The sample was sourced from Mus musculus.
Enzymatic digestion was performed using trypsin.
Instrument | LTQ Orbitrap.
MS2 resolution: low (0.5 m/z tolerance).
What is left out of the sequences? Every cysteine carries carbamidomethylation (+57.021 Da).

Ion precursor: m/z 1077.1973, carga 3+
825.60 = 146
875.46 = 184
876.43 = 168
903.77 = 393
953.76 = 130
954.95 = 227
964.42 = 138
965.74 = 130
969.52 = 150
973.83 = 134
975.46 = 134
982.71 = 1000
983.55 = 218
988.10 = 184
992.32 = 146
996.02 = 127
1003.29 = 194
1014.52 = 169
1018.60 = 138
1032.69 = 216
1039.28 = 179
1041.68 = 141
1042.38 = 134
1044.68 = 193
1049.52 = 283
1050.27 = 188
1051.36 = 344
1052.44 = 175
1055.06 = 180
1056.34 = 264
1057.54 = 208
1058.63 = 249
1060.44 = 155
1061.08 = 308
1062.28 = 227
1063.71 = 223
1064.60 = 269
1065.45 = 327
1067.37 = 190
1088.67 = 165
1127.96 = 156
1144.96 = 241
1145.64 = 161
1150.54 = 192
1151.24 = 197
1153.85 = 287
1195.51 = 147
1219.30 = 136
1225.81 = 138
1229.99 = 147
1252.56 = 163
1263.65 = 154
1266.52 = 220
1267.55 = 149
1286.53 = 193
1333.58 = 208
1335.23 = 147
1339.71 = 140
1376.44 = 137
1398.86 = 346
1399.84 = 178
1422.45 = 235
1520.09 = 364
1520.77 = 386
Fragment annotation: 875.46 y16 2+ | 982.71 y19 2+ +GTG | 1145.64 y22 2+ +IVL | 1195.51 y23 2+ +V | 1398.86 y26 2+ +EYD | 1520.77 y28 2+ +DE | 903.77 y17 2+ or b16-H2O 2+
Interpretation: (ac)-M(ox)DEEYDVIVLGTGLTECILSGIMSVNGKK
Match confidence: 0.90
Close rivals: none close
Chemical formula: C138H229N33O49S3 | Share of listed intensity explained: 19% | Backbone bonds with an ion: 6 of 28 | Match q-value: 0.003 | Protein: Rab GDP dissociation inhibitor alpha (Gdi1, P50396) | Protein's organism: Mus musculus | Order not fixed by the main ion series: D2-E3, E4-D6, I8-L10, G11-G13, L14-K29